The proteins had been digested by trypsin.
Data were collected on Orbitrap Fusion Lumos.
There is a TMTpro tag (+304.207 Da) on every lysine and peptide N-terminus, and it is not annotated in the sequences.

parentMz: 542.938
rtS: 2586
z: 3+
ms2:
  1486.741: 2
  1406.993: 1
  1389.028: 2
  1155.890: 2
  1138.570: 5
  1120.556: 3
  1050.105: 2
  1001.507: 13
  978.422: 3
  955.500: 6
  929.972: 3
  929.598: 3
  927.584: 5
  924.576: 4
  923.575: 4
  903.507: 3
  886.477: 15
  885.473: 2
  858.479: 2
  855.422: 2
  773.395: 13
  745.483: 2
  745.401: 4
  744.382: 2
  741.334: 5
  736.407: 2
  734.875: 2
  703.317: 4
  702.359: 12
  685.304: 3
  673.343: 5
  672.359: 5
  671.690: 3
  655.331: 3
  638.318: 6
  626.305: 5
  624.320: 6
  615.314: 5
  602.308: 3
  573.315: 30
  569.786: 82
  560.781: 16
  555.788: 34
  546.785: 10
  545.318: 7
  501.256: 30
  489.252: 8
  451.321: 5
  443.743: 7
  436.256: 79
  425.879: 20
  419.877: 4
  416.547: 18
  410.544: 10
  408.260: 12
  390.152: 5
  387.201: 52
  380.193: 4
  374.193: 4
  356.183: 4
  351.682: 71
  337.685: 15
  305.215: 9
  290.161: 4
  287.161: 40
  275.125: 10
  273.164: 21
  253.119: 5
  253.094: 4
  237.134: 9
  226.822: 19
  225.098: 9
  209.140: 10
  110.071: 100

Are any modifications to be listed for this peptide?
Yes, the peptide has deamidation on N6.

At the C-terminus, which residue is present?
That is tyrosine (Y).

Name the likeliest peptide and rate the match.
MHEALN[Deamidated]HHVAY
Posterior probability: 99%
Not ruled out: none

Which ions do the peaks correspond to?
110.07 is immonium H; 209.14 is internal HV-CO; 225.10 is internal N[Deamidated]H-CO; 237.13 is internal HV; 253.09 is internal N[Deamidated]H; 253.12 is y2; 275.13 is internal HH; 287.16 is b2++; 305.22 is whole tag; 351.68 is b3++; 374.19 is internal HHV; 387.20 is b4++; 390.15 is internal N[Deamidated]HH; 408.26 is a1; 436.26 is b1; 443.74 is b5++; 489.25 is y4; 501.26 is b6++; 545.32 is a2; 560.78 is b7-H2O++; 569.79 is b7++; 573.32 is b2; 626.31 is y5; 638.32 is b8++; 702.36 is b3; 741.33 is y6; 745.40 is a4; 773.40 is b4; 858.48 is a5; 886.48 is b5; 1001.51 is b6; 1120.56 is b7-H2O; 1138.57 is b7

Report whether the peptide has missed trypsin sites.
None present.

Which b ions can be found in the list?
b1, b2, b3, b4, b5, b6, b7 and b8.